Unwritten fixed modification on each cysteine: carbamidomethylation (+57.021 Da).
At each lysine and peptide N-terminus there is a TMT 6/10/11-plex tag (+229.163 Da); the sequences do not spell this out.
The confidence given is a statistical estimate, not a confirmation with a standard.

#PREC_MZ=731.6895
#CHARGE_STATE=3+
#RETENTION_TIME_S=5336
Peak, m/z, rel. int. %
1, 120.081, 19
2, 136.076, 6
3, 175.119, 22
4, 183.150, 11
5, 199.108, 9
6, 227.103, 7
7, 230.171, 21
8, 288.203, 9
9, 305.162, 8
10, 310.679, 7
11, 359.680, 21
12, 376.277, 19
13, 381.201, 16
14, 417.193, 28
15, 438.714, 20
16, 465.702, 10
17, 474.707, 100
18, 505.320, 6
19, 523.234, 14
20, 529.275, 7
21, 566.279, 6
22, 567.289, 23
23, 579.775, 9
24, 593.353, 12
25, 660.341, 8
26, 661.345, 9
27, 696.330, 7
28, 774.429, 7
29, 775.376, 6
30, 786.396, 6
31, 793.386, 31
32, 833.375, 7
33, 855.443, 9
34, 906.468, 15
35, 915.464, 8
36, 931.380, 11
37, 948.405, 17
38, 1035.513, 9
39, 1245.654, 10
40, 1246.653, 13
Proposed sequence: RCGDDDPLELPEGTSFR
Match confidence: very strong, 99%
Molecular formula: C89[13C]4H146N25[15N]O33S
Calculated monoisotopic mass: 2192.0371 Da
Cleavages seen: 10 of 16
Taxon: Mus musculus
Marked peaks: 120.081 -> imm. F; 175.119 -> y1; 199.108 -> PE-CO internal; 227.103 -> PE internal; 230.171 -> whole tag; 305.162 -> y2-NH3; 359.680 -> b4 2+; 417.193 -> b5 2+; 465.702 -> b6-H2O 2+; 474.707 -> b6 2+; 523.234 -> b7 2+; 529.275 -> b2-NH3; 567.289 -> y5; 579.775 -> b8 2+; 696.330 -> y6; 775.376 -> y7-H2O; 793.386 -> y7; 833.375 -> b5; 906.468 -> y8; 931.380 -> b6-NH3; 948.405 -> b6; 1035.513 -> y9; 1245.654 -> y11; 1246.653 -> y11 isotope

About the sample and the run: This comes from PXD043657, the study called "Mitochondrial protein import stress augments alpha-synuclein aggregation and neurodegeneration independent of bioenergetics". The sample was prepared from Mus musculus. Conditions of this sample: material: spinal cord, Triton X-100 insoluble fraction; extract: 0.5% Triton X-100 insoluble fraction. Proteolysis: trypsin. The instrument was Orbitrap Fusion Lumos.